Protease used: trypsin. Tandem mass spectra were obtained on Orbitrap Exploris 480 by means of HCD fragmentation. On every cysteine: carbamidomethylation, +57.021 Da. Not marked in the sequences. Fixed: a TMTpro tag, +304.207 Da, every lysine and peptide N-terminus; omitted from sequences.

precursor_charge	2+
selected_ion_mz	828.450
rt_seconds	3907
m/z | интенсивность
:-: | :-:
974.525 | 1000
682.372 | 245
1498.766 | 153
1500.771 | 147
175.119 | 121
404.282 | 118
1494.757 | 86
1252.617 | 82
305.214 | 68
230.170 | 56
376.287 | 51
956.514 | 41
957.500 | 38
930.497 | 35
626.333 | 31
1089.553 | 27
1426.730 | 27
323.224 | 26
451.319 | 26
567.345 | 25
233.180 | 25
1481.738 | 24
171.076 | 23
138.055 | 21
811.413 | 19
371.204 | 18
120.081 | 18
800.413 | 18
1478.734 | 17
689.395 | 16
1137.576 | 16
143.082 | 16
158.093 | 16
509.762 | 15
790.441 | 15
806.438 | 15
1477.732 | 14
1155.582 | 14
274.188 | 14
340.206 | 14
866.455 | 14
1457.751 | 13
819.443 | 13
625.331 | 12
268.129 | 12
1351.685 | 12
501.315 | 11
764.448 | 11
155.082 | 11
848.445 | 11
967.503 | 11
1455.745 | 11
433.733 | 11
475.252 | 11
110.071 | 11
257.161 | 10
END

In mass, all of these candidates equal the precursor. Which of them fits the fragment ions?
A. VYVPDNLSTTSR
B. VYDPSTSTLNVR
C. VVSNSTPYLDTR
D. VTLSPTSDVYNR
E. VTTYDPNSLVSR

Answer: B
The number of matched b and y ions is 5 for A, 14 for B, 3 for C, 3 for D and 3 for E.

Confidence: high, 99%
Annotation: 175.119 y1 | 274.188 y2 | 501.315 y4 | 689.395 y6 | 790.441 y7 | 974.525 y9 | 1089.553 y10 | 1252.617 y11 | 404.282 b1 | 567.345 b2 | 682.372 b3 | 866.455 b5 | 967.503 b6 | 1155.582 b8 | 158.093 y1-NH3 | 257.161 y2-NH3 | 371.204 y3-NH3 | 956.514 y9-H2O | 957.500 y9-NH3 | 848.445 b5-H2O | 1137.576 b8-H2O | 376.287 a1 | 819.443 parent-H2O(2+) | 305.214 intact tag